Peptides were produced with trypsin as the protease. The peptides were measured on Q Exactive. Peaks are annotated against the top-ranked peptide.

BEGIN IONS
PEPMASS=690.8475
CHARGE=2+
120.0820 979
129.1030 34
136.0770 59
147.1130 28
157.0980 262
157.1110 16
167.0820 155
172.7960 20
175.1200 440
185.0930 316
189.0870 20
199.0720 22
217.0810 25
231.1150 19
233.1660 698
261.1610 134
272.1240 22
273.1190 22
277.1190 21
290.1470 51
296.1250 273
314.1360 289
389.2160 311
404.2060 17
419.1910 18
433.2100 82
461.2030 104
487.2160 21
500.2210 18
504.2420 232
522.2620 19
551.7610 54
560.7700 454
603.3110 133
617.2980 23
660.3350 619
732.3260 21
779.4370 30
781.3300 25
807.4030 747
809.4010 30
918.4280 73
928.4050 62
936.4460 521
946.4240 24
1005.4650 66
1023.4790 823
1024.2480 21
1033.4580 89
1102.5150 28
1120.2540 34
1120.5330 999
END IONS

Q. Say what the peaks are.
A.
175.12,y1 +R
290.15,y2 +D
389.22,y3 +V
504.24,y4 +D
603.31,y5 +V
660.34,y6 +G
807.40,y7 +F
404.21,y7(2+)
936.45,y8 +E
1023.48,y9 +S
1120.53,y10 +P
560.77,y10(2+)
261.16,b2 +FL
157.11,y1-H2O
273.12,y2-NH3
487.22,y4-NH3
918.43,y8-H2O
1005.47,y9-H2O
1102.52,y10-H2O
551.76,y10-H2O(2+)
233.17,a2
129.10,int(GV-CO)
157.10,int(GV)
167.08,int(PS-H2O)
185.09,int(PS)
189.09,int(SE-CO)
199.07,int(SE-H2O)
217.08,int(SE)
272.12,int(GVD)
277.12,int(EF)
296.13,int(PSE-H2O)
314.14,int(PSE)
419.19,int(FGVD)
433.21,int(EFGV)
461.20,int(PSEF)
617.30,int(PSEFGV)
120.08,immonium F

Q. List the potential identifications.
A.
* FLPSEFGVDVDR 0.99

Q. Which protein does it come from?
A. Isoflavone reductase homolog P3 (At1g75280, P52577), residues 109 to 120; it is shared, with other genes numbering 1.

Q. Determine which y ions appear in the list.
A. y1, y2, y3, y4, y5, y6, y7, y8, y9 and y10.